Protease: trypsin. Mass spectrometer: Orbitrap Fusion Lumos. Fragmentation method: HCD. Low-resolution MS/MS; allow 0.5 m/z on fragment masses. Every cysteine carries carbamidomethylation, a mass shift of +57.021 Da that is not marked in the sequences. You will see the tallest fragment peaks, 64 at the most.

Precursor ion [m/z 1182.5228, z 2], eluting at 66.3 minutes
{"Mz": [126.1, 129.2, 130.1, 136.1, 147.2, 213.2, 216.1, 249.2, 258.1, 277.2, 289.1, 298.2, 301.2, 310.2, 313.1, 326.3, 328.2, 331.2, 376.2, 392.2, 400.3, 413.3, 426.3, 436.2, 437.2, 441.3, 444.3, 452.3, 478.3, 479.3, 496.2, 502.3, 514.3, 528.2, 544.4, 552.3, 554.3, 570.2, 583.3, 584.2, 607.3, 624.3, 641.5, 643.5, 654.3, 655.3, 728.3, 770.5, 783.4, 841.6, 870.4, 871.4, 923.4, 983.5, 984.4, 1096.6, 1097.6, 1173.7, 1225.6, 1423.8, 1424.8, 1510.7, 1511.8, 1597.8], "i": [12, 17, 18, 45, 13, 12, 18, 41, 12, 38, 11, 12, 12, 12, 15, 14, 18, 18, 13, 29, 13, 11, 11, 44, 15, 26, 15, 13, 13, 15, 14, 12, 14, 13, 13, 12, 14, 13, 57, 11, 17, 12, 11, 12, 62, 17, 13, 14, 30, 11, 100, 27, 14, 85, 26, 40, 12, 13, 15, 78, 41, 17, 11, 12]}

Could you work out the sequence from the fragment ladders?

A precursor at m/z 1182.5228 with charge 2+ means a neutral mass of 2363.031 Da.

Beginning at water plus a proton (19.018), read the y ions from the C-terminus:
y1 147.2: +128.2 = K/Q
y3 436.2: +289.0 = possibly C(+57.02) + E (order not shown)
y4 583.3: +147.1 = F
y5 654.3: +71.0 = A
y6 783.4: +129.1 = E
y7 870.4: +87.0 = S
y8 983.5: +113.1 = L/I
y9 1096.6: +113.1 = L/I
y10 1225.6: +129.0 = E
y12 1423.8: +198.2 = possibly P + T, or V + V (order not shown)
y13 1510.7: +86.9 = S
y14 1597.8: +87.1 = S
Last y -> MH+ (whole peptide): 766.2 = a gap, not read here

b-ion series, N-terminus onward, starting at 1.007 (a proton):
b2 277.2: +276.2 = possibly E + F, or E + M(+15.99), or L/I + Y (order not shown)
b3 392.2: +115.0 = D
b4 479.3: +87.1 = S
b5 607.3: +128.0 = K/Q

From b 607.3, y 1597.8 and the neutral mass: 159.9 = C(+57.02)

That gives [276.2]DS(K/Q)CSS[198.2]ELLSEAF[289.0](K/Q); these steps do not settle the rest. L is written for L/I.

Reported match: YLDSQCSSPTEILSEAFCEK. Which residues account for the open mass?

- YL: calculated 276.147, observed 276.2
- PT: calculated 198.100, observed 198.2
- C(+57.02)E: calculated 289.073, observed 289.0
Its calculated mass is 2363.030 Da, and the precursor gives 2363.031.

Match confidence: 99%
Fragment assignments: 129.2 (y1-18), 147.2 (y1), 249.2 (a2), 258.1 (y2-18), 277.2 (b2), 392.2 (b3), 436.2 (y3), 437.2 (y3 M+1), 479.3 (b4), 583.3 (y4), 584.2 (y4 M+1), 607.3 (b5), 654.3 (y5), 655.3 (y5 M+1), 783.4 (y6), 870.4 (y7), 871.4 (y7 M+1), 923.4 (b8-18), 983.5 (y8), 984.4 (y8 M+1), 1096.6 (y9), 1097.6 (y9 M+1), 1173.7 (precursor-18^2), 1225.6 (y10), 1423.8 (y12), 1424.8 (y12 M+1), 1510.7 (y13), 1511.8 (y13 M+1), 1597.8 (y14)